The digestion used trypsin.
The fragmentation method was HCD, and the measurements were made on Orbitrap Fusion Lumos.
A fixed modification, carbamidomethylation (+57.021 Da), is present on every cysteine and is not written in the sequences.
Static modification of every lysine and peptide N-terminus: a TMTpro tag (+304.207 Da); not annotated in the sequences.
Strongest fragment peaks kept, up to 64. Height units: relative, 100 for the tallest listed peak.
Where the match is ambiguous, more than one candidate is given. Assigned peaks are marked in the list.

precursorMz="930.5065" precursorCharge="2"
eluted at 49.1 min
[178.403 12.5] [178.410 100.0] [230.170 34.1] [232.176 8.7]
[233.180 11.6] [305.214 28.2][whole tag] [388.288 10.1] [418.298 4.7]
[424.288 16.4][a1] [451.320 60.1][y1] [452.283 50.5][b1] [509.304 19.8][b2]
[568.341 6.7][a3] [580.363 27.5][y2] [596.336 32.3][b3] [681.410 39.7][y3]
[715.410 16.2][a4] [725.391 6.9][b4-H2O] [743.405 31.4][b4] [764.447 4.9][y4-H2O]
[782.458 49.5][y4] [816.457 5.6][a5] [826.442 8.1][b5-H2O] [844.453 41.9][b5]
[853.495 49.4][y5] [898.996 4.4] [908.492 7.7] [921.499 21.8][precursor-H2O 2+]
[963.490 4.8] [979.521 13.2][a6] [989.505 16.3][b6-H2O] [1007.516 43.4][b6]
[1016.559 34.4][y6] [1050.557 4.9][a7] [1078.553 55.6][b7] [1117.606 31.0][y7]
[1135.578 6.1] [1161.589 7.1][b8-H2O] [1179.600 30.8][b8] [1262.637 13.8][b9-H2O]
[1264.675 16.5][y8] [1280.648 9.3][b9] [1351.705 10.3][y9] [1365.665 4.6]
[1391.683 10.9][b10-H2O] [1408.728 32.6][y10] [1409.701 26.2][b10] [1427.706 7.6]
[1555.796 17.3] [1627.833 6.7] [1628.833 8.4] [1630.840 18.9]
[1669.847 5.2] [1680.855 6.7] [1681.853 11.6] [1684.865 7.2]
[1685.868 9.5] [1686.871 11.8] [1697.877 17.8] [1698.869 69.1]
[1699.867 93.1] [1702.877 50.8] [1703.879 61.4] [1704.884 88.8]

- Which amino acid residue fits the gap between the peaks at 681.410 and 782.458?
  Spacing 101.048 -> threonine (T), residue mass 101.048.

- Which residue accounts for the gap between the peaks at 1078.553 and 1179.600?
  Observed 101.047, residue mass 101.048, matched to threonine (T).

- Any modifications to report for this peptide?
  The answer is no.

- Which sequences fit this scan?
  FGSFTYATTEK
Conf.: confident, 99%

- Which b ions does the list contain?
  b1, b2, b3, b4, b5, b6, b7, b8, b9 and b10.